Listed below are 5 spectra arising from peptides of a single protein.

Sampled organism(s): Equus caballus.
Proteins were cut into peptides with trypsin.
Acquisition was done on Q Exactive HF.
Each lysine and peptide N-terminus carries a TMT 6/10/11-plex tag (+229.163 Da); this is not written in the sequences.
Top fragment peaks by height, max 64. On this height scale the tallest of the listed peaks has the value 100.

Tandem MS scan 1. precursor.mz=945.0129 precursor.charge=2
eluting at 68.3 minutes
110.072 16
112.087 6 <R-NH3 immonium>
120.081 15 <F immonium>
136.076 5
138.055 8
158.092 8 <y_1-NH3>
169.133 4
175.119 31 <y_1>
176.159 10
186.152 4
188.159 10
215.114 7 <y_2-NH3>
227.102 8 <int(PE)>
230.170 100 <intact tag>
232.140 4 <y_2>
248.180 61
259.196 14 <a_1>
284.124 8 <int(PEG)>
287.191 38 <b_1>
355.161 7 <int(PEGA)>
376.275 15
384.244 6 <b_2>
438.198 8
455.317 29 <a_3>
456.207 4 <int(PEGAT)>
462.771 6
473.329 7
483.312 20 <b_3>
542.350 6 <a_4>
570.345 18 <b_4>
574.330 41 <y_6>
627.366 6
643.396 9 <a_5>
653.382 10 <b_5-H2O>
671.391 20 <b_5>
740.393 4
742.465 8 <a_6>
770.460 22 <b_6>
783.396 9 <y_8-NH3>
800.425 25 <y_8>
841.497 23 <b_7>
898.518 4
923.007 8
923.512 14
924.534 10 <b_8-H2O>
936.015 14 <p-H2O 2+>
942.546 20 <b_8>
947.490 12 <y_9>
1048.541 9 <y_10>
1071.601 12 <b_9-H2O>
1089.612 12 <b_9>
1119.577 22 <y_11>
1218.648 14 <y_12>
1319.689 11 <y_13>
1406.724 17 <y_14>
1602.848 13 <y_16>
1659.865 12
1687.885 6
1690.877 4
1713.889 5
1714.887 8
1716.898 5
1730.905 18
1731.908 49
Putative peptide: GPVSTVATFPEGATLGR
Conf.: 99%

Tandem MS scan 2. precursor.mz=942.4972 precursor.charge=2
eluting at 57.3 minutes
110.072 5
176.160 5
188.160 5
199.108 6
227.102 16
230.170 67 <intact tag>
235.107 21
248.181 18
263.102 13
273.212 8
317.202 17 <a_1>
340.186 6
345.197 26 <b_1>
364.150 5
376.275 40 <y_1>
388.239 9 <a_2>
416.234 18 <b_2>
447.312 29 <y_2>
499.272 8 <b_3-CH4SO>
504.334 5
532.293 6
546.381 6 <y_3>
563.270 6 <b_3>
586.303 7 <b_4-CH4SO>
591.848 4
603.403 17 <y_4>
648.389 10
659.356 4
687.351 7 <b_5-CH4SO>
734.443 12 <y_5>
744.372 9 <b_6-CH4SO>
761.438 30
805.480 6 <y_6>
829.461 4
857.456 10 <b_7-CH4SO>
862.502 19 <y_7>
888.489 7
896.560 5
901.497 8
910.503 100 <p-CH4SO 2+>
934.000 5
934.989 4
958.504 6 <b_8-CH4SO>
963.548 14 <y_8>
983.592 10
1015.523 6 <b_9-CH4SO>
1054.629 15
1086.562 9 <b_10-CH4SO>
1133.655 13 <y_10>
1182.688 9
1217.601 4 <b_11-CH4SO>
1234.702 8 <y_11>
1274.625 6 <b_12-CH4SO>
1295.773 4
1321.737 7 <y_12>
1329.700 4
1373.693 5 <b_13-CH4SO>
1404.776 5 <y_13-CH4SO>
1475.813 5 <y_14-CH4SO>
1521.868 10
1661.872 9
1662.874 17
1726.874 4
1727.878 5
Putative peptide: DAM(ox)STGLTGAMGVAK
Conf.: 99%

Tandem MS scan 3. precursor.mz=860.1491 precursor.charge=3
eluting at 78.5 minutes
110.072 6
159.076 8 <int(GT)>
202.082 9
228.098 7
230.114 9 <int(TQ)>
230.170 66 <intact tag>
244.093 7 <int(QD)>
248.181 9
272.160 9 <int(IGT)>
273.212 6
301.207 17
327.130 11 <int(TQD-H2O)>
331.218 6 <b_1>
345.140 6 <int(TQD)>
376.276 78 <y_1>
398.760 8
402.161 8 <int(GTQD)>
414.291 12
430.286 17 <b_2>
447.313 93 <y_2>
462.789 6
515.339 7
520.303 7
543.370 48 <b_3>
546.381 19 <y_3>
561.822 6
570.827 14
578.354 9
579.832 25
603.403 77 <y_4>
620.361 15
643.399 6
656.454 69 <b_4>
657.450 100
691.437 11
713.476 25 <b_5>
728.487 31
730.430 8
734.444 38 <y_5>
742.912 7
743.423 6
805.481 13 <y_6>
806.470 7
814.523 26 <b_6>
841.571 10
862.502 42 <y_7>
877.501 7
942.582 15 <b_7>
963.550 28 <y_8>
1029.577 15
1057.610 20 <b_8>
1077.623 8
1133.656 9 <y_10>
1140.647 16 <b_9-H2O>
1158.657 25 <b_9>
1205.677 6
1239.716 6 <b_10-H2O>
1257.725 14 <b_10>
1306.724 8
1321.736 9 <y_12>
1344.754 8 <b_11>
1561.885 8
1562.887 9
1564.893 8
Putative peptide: TVLIGTQDTVSTGLTGAMGVAK
Conf.: 99%

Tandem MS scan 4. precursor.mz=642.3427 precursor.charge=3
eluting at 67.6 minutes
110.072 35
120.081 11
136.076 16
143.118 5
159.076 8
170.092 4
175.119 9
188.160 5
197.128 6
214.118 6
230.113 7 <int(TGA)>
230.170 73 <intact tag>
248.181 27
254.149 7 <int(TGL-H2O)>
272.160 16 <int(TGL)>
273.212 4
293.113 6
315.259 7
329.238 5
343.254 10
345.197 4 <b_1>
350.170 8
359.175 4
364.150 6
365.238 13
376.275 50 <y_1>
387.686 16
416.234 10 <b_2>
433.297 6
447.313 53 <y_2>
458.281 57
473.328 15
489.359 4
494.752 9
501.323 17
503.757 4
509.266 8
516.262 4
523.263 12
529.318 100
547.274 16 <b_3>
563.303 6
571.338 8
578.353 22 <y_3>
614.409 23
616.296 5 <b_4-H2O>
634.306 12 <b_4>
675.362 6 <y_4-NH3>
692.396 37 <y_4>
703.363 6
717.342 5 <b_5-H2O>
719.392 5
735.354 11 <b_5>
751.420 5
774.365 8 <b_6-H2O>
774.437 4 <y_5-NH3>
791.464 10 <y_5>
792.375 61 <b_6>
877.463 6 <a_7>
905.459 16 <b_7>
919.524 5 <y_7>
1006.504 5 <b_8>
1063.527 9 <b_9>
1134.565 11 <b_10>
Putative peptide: DAMSTGLTGAVNMAK
Conf.: 99%

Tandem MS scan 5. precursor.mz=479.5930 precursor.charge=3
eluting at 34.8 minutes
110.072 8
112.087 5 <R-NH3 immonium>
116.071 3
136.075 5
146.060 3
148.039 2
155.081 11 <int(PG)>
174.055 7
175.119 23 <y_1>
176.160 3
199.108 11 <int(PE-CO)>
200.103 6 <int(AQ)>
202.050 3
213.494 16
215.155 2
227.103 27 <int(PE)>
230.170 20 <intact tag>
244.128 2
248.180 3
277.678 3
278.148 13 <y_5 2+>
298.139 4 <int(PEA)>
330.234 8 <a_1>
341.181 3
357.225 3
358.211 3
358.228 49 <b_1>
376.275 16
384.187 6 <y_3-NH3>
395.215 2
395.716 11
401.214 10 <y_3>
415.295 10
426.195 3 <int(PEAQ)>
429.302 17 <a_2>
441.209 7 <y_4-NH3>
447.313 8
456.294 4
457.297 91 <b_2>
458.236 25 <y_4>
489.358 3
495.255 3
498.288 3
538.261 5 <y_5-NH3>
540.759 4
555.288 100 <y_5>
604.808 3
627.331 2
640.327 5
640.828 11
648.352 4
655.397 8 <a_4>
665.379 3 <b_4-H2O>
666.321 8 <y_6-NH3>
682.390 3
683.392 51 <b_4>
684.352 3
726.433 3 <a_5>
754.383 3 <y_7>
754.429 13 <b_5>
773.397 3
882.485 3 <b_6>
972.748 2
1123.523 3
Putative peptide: QVPEAQPGPER
Conf.: 99%

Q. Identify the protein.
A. Perilipin-4 (PLIN4, A0A3Q2LFC7).

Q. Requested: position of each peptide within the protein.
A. DAMSTGLTGAVNMAK (169-183), DAMSTGLTGAMGVAK (400-414), TVLIGTQDTVSTGLTGAMGVAK (591-612), GPVSTVATFPEGATLGR (1147-1163), QVPEAQPGPER (1272-1282).

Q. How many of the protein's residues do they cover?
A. The protein has 1405 residues and they cover 80 of them (6%).